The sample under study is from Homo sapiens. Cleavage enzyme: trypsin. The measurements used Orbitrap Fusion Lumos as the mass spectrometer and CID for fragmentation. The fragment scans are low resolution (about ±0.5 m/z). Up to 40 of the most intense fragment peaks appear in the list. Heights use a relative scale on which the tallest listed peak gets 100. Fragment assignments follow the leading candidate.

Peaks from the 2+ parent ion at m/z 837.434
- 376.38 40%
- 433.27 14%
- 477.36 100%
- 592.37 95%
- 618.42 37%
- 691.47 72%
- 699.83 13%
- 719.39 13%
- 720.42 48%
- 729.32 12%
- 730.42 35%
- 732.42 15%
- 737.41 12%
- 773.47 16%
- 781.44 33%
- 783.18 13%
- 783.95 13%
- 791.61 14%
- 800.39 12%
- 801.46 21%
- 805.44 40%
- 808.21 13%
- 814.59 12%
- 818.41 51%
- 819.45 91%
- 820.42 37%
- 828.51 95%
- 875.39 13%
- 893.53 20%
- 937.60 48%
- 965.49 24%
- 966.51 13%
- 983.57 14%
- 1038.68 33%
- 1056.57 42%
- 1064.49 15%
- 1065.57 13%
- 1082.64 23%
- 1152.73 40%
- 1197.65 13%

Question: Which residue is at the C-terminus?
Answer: Residue: lysine (K).

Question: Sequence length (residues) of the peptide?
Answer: 13 residues long.

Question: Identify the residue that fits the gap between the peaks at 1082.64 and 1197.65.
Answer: Difference 115.01, in line with aspartate (D) (residue mass 115.03).

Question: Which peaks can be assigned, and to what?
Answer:
* 376.38 = y1 +K(+229.16)
* 477.36 = y2 +T
* 592.37 = y3 +D
* 691.47 = y4 +V
* 937.60 = y6 +VF
* 1038.68 = y7 +T
* 1152.73 = y8 +N
* 720.42 = y11 2+ +TGE
* 737.41 = b7
* 983.57 = b9 +VF
* 1082.64 = b10 +V
* 1197.65 = b11 +D
* 719.39 = b7-H2O
* 818.41 = b8-H2O
* 819.45 = b8-NH3
* 965.49 = b9-H2O
* 1064.49 = b10-H2O
* 828.51 = precursor-H2O 2+
* 820.42 = b8-NH3 13C

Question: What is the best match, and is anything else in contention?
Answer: YATGENTVFVDTK(+229.16)
Estimated confidence: high
Other contenders: none